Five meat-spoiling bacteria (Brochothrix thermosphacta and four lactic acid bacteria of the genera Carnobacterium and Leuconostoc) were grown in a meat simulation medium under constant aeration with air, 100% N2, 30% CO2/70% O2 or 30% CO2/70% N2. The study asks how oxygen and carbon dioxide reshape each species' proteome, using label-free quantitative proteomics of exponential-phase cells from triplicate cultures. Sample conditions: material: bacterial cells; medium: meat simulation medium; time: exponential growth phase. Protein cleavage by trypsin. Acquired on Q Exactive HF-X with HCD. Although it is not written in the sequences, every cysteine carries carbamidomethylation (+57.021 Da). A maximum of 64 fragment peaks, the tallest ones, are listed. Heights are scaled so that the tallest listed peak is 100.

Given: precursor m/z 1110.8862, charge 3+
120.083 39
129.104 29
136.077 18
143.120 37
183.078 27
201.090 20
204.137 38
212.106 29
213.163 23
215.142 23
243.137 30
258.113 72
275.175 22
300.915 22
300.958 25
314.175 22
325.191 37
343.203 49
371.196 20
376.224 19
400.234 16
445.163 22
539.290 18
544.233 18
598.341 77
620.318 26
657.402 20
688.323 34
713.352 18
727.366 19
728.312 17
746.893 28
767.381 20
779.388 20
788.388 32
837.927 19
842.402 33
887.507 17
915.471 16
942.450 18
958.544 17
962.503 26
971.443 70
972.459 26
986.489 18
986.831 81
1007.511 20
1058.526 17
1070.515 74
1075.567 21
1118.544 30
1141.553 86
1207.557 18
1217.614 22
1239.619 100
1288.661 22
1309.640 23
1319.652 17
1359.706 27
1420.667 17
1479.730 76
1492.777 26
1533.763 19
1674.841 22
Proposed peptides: {"ELAEMEDIKVDFIVVDDDIAVEDSTYTAGK": "90%"}
Precursor mass error: +18.6 ppm
Cleavages seen: 12 of 29
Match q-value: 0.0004
Protein match: Dihydroxyacetone kinase subunit DhaK (dhaK, A0AAW9KC19)
Organism: Carnobacterium maltaromaticum
Measured neutral mass: 3329.637 Da
Residues whose order the peaks leave open: E1-L2, E4-I13, V14-I19, S24-T25, G29-K30
Fragment ions:
120.083 → immonium F
129.104 → y1-H2O+
136.077 → immonium Y
204.137 → y2+
215.142 → a2+
243.137 → b2+
275.175 → y3+
314.175 → b3+
343.203 → internal KVD
376.224 → y4+
445.163 → internal VDDD
539.290 → y5+
727.366 → y7+
767.381 → b13++
842.402 → y8+
971.443 → y9+
1070.515 → y10+
1141.553 → y11+
1533.763 → b13+